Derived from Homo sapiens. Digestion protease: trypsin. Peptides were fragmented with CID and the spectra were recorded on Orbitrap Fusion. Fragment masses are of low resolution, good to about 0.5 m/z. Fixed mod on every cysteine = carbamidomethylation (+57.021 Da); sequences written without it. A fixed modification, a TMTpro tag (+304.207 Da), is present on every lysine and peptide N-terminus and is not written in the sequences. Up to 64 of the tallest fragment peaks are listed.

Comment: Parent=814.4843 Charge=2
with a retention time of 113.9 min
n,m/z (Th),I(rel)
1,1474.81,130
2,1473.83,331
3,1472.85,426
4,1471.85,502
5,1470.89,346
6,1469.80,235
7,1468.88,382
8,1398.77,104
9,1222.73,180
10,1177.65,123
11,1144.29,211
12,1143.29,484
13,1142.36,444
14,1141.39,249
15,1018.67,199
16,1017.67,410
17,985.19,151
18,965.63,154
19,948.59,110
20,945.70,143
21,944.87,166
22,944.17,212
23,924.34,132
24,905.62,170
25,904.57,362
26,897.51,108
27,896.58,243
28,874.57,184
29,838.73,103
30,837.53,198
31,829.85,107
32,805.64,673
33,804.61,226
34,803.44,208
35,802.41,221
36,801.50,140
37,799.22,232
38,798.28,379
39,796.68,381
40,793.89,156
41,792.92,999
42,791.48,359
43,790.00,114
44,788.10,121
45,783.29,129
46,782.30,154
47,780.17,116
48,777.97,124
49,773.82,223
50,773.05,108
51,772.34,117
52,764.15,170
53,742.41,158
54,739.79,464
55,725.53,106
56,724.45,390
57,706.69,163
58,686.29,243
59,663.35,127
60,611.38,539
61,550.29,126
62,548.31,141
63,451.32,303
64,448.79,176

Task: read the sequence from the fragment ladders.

The precursor's neutral mass is 1626.954 Da, given m/z 814.4843 and charge 2+.

The y series goes from the C-terminus, and its starting value is water plus a proton (19.018):
y1 451.32: +432.30 = K(+304.21)
y2 611.38: +160.06 = C(+57.02)
y3 724.45: +113.07 = L/I
y4 837.53: +113.08 = L/I
y5 965.63: +128.10 = Q
y(n) 1222.73: +257.10 = a gap that may be A + W, or C(+57.02) + P, or E + Q, or R + T (this step gives no order)
Subtracting the last y ion from MH+: 405.23 = T with the terminal +304.21

b-ion series, N-terminus onward, starting at 1.007 (a proton):
b(n) 550.29: +549.28 = a gap that may be M + N, after taking off the terminal +304.21 (this step gives no order)
b(n) 663.35: +113.06 = L/I
b(n) 791.48: +128.13 = Q
b(n) 904.57: +113.09 = L/I
b(n) 1017.67: +113.10 = L/I
b(n) 1177.65: +159.98 = C(+57.02)
Final b -> MH+ less water: 432.30 = K(+304.21)

Joining the ladders at b 550.29 and y 1222.73: 144.05 = a gap that may be G + S (this step gives no order)

What the steps support is T<gap 144.05>LQLLCK; they leave the rest open. Mass does not tell L from I, so L stands for either.

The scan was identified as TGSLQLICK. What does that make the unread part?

Gap 144.05 -> GS (144.053)
Total: 1626.962 Da calculated, 1626.954 Da from the precursor.

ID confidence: 0.99
Peak labels:
y(1)	451.32
b(3)	550.29
y(2)	611.38
b(4)	663.35
y(3)	724.45
y(3) M+1	725.53
b(5)	791.48
p-H2O^2	805.64
y(4)	837.53
b(6)	904.57
b(6) M+1	905.62
y(5)-NH3	948.59
y(5)	965.63
b(7)	1017.67
b(7) M+1	1018.67
b(8)	1177.65
y(8)	1222.73